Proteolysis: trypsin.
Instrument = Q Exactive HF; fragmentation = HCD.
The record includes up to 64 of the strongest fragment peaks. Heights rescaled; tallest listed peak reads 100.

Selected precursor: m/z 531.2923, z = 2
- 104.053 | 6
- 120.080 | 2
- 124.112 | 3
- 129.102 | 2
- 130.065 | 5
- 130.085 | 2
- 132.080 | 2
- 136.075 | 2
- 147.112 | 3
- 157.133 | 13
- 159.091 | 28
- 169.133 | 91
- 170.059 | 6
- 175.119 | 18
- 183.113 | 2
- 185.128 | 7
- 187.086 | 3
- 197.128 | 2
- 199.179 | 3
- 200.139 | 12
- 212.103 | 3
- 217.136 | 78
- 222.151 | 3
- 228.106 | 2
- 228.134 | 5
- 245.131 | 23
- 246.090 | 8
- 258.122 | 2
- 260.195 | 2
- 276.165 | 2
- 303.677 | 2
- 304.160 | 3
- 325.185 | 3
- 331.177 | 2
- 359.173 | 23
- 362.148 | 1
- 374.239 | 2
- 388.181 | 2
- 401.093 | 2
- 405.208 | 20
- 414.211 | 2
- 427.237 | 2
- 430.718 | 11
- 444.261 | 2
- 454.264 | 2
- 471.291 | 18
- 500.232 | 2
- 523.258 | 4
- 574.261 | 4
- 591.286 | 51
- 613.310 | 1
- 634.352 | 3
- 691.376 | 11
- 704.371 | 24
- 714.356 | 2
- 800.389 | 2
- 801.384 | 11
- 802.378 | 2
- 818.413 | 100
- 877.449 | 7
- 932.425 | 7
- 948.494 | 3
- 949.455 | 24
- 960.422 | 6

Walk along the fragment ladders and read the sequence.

The precursor ion at m/z 531.2923 carries charge 2+, so its neutral mass is 1060.570 Da.

Here is the y series, read from the C-terminus and starting from water plus a proton (19.018):
y1 147.112: +128.094 = K
y2 260.195: +113.083 = L/I
y3 374.239: +114.044 = N
y4 471.291: +97.052 = P
y5 634.352: +163.061 = Y
y6 691.376: +57.024 = G
y7 877.449: +186.073 = W
y8 948.494: +71.045 = A
End of the y ladder to MH+: 113.08 = L/I

b series from the N-terminal end, starting value H+ (1.007):
b2 185.128: +184.121 = a gap that fits A + L/I (order open)
b(n) 591.286: +406.158 = unidentified residues
b(n) 802.378: +211.092 = a gap that fits N + P (order open)
From the last b ion to the whole peptide (MH+ - H2O): 241.19 = a gap that fits K + L/I (order open)

The peptide comes out as IAWGYPNLK, calculated mass 1060.571 Da. Caveat: nothing in these steps tells L from I.

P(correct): 99%
Assignments:
  129.102 y1-H2O
  130.085 y1-NH3
  136.075 Y immonium
  147.112 y1
  157.133 a2
  159.091 W immonium
  185.128 b2
  260.195 y2
  325.185 internal-PNL
  374.239 y3
  430.718 y7-NH3++
  454.264 y4-NH3
  471.291 y4
  591.286 b5
  634.352 y5
  691.376 y6
  802.378 b7
  877.449 y7
  948.494 y8